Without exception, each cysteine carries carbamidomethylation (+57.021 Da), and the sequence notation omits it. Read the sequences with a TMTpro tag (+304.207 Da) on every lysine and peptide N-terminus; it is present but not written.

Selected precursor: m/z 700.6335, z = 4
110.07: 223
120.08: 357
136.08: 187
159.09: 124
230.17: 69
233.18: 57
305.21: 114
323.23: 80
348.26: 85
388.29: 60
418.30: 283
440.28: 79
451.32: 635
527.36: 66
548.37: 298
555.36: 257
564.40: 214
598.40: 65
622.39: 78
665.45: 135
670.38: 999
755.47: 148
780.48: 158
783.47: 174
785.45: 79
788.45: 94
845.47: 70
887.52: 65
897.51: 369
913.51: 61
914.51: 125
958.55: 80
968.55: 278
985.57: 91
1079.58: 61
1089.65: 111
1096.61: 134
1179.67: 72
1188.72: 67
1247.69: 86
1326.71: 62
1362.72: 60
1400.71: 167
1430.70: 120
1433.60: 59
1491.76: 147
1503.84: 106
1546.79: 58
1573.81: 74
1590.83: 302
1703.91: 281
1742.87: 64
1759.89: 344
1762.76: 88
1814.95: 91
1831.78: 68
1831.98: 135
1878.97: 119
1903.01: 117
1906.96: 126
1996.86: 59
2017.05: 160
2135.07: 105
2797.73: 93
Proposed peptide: LHDINAQLVEDQGFLDTLK + a sodium ion in place of a proton (+21.982 Da) (site open) - probable
Source protein: AP-1 complex subunit beta-1 (Ap1b1, P52303)
Residues: 148-166
Protein's organism: Rattus norvegicus
Measured neutral mass: 2798.505 Da
Fragment assignments:
110.07  immonium H
120.08  immonium F
305.21  whole tag
418.30  b(1)
451.32  y(1)
527.36  a(2)
555.36  b(2)
564.40  y(2)
665.45  y(3)
670.38  b(3)
755.47  a(4)
780.48  y(4)
783.47  b(4)
897.51  b(5)
968.55  b(6)
1079.58  b(7)-NH3
1096.61  b(7)
1362.72  y(9)
1491.76  y(10)
1573.81  y(11)-NH3
1590.83  y(11)
1703.91  y(12)
1742.87  b(13)-NH3
1759.89  b(13)
1814.95  y(13)-NH3
1831.98  y(13)
1878.97  a(14)
1903.01  y(14)
1906.96  b(14)
2017.05  y(15)
2135.07  b(16)

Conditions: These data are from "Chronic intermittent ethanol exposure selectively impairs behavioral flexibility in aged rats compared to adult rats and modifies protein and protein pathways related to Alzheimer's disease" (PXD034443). Sampled organism(s): Rattus norvegicus. Recorded for this sample: material: hippocampus; time: aged (70 weeks old at start); tmt mix: ethanol gavage and water gavage rats; fraction: 1. Cleaved with trypsin. The instrument in this experiment was Q Exactive HF.